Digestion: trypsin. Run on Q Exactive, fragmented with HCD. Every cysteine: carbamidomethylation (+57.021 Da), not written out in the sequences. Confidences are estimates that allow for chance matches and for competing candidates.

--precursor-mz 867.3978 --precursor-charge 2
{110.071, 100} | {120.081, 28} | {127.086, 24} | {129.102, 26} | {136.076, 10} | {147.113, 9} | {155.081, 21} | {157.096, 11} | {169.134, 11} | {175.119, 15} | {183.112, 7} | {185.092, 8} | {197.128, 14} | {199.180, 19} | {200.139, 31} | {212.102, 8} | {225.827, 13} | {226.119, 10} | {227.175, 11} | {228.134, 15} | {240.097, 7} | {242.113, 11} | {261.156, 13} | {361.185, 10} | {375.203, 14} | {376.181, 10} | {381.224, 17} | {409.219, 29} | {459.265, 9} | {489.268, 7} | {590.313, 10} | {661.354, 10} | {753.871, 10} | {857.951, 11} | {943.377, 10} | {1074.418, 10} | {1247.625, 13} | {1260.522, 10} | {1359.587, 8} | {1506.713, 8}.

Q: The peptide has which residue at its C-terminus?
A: Arginine, R.

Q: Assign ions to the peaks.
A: 175.119 is y1+ | 361.185 is y3+ | 943.377 is y8+ | 1074.418 is y9+ | 1260.522 is y11+ | 1359.587 is y12+ | 228.134 is b2+ | 375.203 is b3+ | 200.139 is a2+ | 110.071 is imm(H) | 120.081 is imm(F)

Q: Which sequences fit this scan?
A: {"NLFVSVMSHQDDEGR": "99%"}

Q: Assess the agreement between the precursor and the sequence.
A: From the calculated m/z, 867.3992, an error of -1.6 ppm follows.

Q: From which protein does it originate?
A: Protein polybromo-1 (PBRM1, Q86U86), residues 784 to 798.

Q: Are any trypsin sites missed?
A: Missed sites: 0.